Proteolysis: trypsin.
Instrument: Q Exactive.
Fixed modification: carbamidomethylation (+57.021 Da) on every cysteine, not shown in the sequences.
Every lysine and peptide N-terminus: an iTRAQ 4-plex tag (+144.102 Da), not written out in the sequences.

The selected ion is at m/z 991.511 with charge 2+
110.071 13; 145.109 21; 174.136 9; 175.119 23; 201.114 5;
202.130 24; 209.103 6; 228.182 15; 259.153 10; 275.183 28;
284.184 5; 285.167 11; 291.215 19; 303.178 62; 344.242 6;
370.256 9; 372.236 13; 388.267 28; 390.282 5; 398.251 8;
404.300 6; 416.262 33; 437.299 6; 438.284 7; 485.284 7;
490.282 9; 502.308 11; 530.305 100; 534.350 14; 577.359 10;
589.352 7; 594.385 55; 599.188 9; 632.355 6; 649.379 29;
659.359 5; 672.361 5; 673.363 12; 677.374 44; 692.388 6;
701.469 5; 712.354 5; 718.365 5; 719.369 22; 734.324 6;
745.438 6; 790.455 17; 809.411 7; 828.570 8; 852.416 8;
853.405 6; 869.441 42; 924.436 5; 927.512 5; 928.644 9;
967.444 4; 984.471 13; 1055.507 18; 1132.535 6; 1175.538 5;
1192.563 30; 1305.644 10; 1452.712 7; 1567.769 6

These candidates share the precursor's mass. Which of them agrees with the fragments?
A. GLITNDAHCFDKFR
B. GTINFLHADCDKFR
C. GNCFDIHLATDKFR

GTINFLHADCDKFR, choice B.

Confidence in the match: near certain
Assigned peaks: 175.119 y1, 594.385 y3, 869.441 y5, 984.471 y6, 1055.507 y7, 1192.563 y8, 1305.644 y9, 1452.712 y10, 202.130 b1, 303.178 b2, 416.262 b3, 530.305 b4, 677.374 b5, 790.455 b6, 927.512 b7, 577.359 y3-NH3, 692.388 y4-NH3, 852.416 y5-NH3, 967.444 y6-NH3, 1175.538 y8-NH3, 285.167 b2-H2O, 398.251 b3-H2O, 659.359 b5-H2O, 174.136 a1, 275.183 a2, 388.267 a3, 502.308 a4, 649.379 a5, 209.103 internal-HA, 110.071 imm(H), 145.109 intact tag